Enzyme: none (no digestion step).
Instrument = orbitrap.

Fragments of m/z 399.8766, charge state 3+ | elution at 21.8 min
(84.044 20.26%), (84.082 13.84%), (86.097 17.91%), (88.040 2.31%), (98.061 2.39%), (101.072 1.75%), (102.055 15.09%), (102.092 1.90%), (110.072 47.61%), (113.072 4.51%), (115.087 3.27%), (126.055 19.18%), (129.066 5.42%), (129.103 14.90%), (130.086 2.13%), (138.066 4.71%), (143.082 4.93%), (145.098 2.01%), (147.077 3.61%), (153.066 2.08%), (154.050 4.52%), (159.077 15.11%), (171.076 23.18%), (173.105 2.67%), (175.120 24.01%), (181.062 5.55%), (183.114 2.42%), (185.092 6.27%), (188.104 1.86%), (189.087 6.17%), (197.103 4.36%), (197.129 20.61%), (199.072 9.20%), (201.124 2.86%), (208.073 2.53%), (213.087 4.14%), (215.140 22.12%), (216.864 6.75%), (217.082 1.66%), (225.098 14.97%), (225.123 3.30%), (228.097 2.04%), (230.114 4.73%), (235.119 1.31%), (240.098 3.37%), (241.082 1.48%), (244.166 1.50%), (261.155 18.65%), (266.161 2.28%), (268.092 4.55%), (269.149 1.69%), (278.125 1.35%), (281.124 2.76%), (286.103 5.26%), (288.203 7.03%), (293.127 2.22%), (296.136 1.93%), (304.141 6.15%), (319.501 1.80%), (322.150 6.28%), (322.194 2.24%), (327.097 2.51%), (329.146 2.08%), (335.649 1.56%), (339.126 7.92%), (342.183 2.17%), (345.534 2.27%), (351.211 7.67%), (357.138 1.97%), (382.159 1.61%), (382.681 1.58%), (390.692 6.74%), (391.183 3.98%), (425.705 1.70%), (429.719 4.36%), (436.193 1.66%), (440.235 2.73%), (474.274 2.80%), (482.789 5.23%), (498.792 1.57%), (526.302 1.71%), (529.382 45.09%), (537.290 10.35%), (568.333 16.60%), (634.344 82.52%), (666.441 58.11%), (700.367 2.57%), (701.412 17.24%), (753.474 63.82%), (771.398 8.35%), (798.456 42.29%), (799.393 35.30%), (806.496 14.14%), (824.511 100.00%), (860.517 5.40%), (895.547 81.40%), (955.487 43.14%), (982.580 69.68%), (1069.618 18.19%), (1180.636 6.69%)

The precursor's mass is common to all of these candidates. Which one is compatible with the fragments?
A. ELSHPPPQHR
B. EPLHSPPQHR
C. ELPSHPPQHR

The answer is ELPSHPPQHR, option C. The counts of b and y ions that match are 6 for A, 6 for B and 8 for C.

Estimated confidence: 0.99
Ion assignments: y(1) at 175.120 | y(3) at 440.235 | y(4) at 537.290 | y(4)^2+ at 269.149 | y(5) at 634.344 | y(6) at 771.398 | y(7)^2+ at 429.719 | y(8) at 955.487 | b(2)-H2O at 225.123 | a(1) at 102.055 | a(2) at 215.140 | int PSH-H2O at 304.141 | int PSH at 322.150 | imm. E-H2O at 84.044 | imm. L/I at 86.097 | imm. Q at 101.072 | imm. H at 110.072
Probable co-eluting peptide: ESSAASHKLLR, charge 3, m/z 400.22; its peaks: b(2) at 217.082 | y(2) at 288.203 | y(4) at 529.382 | y(5) at 666.441 | y(6) at 753.474 | y(7) at 824.511 | y(8) at 895.547 | y(9) at 982.580 | y(10) at 1069.618